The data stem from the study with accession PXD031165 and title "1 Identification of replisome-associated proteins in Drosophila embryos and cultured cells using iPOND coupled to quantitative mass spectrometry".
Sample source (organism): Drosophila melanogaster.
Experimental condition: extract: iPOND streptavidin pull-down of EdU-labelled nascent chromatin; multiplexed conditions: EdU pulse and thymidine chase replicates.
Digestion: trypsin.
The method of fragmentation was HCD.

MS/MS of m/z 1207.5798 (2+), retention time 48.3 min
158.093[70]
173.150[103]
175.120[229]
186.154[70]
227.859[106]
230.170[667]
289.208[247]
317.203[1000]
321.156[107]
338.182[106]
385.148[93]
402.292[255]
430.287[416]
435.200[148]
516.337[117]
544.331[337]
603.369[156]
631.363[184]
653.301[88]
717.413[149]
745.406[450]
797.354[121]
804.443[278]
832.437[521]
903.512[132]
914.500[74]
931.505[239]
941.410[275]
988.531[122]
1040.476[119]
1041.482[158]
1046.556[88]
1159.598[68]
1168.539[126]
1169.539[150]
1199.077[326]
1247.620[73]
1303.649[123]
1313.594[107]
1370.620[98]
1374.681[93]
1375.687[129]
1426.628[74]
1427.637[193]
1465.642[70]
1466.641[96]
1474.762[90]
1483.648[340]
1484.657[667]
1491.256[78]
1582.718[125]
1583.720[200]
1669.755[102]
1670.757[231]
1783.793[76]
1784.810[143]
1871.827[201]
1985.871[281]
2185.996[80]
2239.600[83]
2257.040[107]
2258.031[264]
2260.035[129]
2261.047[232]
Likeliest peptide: [+229.1629]-SINSNSVGGGGSGAVGSGSGGSNYR (confidence 99%)
Mods: a TMT 6/10/11-plex tag on the N-terminus
Formula: C93[13C]4H157N32[15N]O39
Calculated monoisotopic mass: 2413.1421 Da
Error: +1.2 ppm
Intensity explained: 71%
Bond coverage: 17 of 24
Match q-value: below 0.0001
Order not fixed by the main ion series: G16-S17, G18-S19, G20-N23
Ion assignments:
158.093[70] y(1)-NH3
173.150[103] none
175.120[229] y(1)
186.154[70] none
227.859[106] none
230.170[667] intact tag
289.208[247] a(1)
317.203[1000] b(1)
321.156[107] y(2)-NH3
338.182[106] y(2)
385.148[93] none
402.292[255] a(2)
430.287[416] b(2)
435.200[148] y(3)-NH3
516.337[117] a(3)
544.331[337] b(3)
603.369[156] a(4)
631.363[184] b(4)
653.301[88] y(6)
717.413[149] a(5)
745.406[450] b(5)
797.354[121] y(8)
804.443[278] a(6)
832.437[521] b(6)
903.512[132] a(7)
914.500[74] none
931.505[239] b(7)
941.410[275] y(10)
988.531[122] b(8)
1040.476[119] y(11)
1041.482[158] none
1046.556[88] none
1159.598[68] b(11)
1168.539[126] y(13)
1169.539[150] y(13) 13C
1199.077[326] precursor-NH3^2+
1247.620[73] none
1303.649[123] b(13)
1313.594[107] none
1370.620[98] none
1374.681[93] b(14)
1375.687[129] b(14) 13C
1426.628[74] y(17)
1427.637[193] none
1465.642[70] y(18)-H2O
1466.641[96] y(18)-NH3
1474.762[90] none
1483.648[340] y(18)
1484.657[667] none
1491.256[78] none
1582.718[125] y(19)
1583.720[200] y(19) 13C
1669.755[102] y(20)
1670.757[231] none
1783.793[76] y(21)
1784.810[143] y(21) 13C
1871.827[201] none
1985.871[281] none
2185.996[80] none
2239.600[83] none
2257.040[107] none
2258.031[264] none
2260.035[129] none
2261.047[232] none